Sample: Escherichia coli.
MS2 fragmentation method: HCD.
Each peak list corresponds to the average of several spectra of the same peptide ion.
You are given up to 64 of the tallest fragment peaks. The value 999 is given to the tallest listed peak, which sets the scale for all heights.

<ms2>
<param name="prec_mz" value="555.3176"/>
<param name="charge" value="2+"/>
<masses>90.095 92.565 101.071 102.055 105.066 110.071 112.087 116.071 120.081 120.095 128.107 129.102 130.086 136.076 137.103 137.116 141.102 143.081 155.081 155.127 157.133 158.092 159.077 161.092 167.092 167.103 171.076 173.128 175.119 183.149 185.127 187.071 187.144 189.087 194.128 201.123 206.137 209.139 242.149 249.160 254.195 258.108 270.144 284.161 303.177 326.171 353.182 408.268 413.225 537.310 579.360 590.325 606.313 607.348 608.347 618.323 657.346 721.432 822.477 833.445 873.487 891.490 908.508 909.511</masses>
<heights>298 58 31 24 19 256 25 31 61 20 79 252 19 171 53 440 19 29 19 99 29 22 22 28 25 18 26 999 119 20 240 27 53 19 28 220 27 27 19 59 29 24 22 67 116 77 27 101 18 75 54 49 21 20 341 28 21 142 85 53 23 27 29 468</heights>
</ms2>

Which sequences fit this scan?
SISTIAESK[Label:13C(6)15N(2)]R[Label:13C(6)15N(4)]
Chance of being right: 99%

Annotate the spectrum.
y1 185.127
y3 408.268
y4 537.310
y5 608.347
y6 721.432
y7 822.477
y8 909.511
b2 201.123
b3-H2O 270.144
a2 173.128
internal-ST-CO 161.092
internal-ST-H2O 171.076
internal-ST 189.087
imm. E 102.055

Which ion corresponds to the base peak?
That peak, m/z 173.128, is a2: the first 2 residues (SI), charge 1+, minus CO.

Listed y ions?
y1, y3, y4, y5, y6, y7 and y8.

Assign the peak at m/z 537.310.
Identity of m/z 537.310: y4 - the last 4 residues (ESKR), charge 1+.

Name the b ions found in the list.
b2.